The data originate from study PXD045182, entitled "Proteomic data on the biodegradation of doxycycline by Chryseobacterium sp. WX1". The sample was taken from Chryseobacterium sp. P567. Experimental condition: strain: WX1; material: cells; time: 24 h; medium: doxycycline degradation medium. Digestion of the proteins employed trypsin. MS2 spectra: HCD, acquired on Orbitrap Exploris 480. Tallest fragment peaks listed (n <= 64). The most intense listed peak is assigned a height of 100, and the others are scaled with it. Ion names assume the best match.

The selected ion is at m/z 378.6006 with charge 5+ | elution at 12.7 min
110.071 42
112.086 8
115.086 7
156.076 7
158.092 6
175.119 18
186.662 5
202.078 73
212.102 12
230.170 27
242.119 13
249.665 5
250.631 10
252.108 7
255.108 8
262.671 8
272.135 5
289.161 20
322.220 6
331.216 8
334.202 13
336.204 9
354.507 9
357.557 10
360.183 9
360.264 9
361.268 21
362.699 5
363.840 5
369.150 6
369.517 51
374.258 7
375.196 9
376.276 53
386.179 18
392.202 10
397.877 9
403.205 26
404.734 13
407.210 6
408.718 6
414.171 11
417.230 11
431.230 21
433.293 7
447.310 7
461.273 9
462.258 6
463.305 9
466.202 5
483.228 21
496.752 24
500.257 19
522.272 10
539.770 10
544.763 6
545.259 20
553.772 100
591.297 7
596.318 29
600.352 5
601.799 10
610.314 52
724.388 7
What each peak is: 175.119: y1+, 289.161: y2+, 403.205: y3+, 500.257: y4+, 250.631: y4++, 252.108: b2+, 724.388: b4+, 362.699: b4++, 431.230: b5++, 496.752: b6++, 553.772: b7++, 369.517: b7+++, 610.314: b8++, 407.210: b8+++, 158.092: y1-NH3+, 272.135: y2-NH3+, 386.179: y3-NH3+, 483.228: y4-NH3+, 242.119: y4-NH3++, 544.763: b7-H2O++, 545.259: b7-NH3++, 601.799: b8-NH3++, 375.196: prec-NH3^5, 212.102: int(PN), 110.071: imm(H), 112.086: imm(R-NH3), 230.170: cleaved tag
Possible peptides: {"NHK[TMT6plex]DHMNLVAPNNR": 0.99}
Mods: a TMT 6/10/11-plex tag on K3
Formula: C76[13C]4H130N27[15N]O23S
Error: -1.2 ppm
Explained intensity: 56%
Bonds covered: 10 of 13
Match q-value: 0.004
Measured neutral mass: 1887.967 Da
Order not shown by the fragments: N1-H2, K3-D4, V9-A10